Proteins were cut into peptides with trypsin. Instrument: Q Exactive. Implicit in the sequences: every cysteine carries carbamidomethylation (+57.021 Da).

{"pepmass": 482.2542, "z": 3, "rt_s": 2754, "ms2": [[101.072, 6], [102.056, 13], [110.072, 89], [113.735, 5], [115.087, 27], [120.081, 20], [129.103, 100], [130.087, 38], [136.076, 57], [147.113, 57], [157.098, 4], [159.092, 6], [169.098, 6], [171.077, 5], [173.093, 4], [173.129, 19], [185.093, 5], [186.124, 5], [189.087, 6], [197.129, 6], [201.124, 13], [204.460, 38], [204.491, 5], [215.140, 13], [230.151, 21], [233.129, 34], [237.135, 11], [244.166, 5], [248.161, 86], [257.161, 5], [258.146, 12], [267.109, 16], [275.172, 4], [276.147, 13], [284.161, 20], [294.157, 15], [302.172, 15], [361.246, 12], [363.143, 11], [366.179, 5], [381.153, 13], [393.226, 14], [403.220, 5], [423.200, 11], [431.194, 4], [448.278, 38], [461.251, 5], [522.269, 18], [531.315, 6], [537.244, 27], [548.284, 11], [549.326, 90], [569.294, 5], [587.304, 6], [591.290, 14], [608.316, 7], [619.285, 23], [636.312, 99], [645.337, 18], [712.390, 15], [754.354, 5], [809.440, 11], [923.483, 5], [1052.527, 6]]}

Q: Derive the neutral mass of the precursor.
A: The neutral mass is 1443.741 Da, from (m/z − 1.00728) × 3.

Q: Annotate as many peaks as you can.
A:
m/z 147.113: y1
m/z 248.161: y2
m/z 361.246: y3
m/z 448.278: y4
m/z 549.326: y5
m/z 712.390: y6
m/z 809.440: y7
m/z 923.483: y8
m/z 1052.527: y9
m/z 157.098: b2
m/z 393.226: b4
m/z 522.269: b5
m/z 636.312: b6
m/z 130.087: y1-NH3
m/z 230.151: y2-H2O
m/z 531.315: y5-H2O
m/z 619.285: b6-NH3
m/z 129.103: a2
m/z 608.316: a6
m/z 171.077: internal-TS-H2O
m/z 173.129: internal-SL-CO
m/z 189.087: internal-TS
m/z 197.129: internal-LT-H2O
m/z 201.124: internal-SL
m/z 215.140: internal-LT
m/z 237.135: internal-VH
m/z 267.109: internal-HE
m/z 284.161: internal-TSL-H2O
m/z 294.157: internal-GVH
m/z 302.172: internal-TSL
m/z 363.143: internal-HEN-H2O
m/z 366.179: internal-VHE
m/z 381.153: internal-HEN
m/z 403.220: internal-TSLT
m/z 423.200: internal-GVHE
m/z 102.056: immonium E
m/z 110.072: immonium H
m/z 136.076: immonium Y

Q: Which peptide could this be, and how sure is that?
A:
#1 VGVHENPYTSLTK 0.98

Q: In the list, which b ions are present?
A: b2, b4, b5 and b6.

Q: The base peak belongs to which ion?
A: The ion a2 gives the peak at m/z 129.103; it corresponds to the first 2 residues (VG), charge 1+, minus CO.